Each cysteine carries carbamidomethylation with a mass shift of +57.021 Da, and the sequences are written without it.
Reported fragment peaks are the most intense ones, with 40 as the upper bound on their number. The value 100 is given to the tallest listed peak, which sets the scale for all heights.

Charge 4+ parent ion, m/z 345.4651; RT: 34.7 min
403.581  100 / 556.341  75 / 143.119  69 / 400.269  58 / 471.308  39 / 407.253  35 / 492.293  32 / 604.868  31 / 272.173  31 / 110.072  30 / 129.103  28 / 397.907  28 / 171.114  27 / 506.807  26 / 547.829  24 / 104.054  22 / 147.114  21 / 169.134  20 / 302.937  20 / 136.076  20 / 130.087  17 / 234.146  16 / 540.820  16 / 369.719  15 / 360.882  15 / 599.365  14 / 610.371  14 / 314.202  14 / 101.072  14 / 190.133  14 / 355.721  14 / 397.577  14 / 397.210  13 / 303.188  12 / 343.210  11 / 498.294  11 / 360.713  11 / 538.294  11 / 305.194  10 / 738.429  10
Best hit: VAPVRVGTQAPRK
ID confidence: 99%
PTMs: none
Molecular formula: C60H107N21O16
Precursor error: +7.8 ppm
Cleavages seen: 8 of 12
Source protein: Treacle protein (TCOF1, Q13428)
Residues: 656-668
Species: Homo sapiens
Observed mass: 1377.831 Da
Identified fragments: 101.072: imm Q | 129.103: y1-H2O | 130.087: y1-NH3 | 143.119: a2 | 147.114: y1 | 171.114: b2 | 234.146: y6^3 | 302.937: y11^4 | 303.188: y11^4 M+1 | 400.269: y3 | 403.581: y11^3 | 471.308: y4 | 498.294: y9-NH3^2 | 506.807: y9^2 | 547.829: y10-NH3^2 | 556.341: y10^2 | 599.365: y5 | 604.868: y11^2 | 610.371: internal-PVRVGT

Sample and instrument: The sample is from Homo sapiens. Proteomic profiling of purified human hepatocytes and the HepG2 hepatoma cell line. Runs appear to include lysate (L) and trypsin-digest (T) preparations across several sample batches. Sample details: method: Q Exactive, LC-MS/MS. Peptides were produced with trypsin as the protease. Tandem mass spectra were obtained by HCD.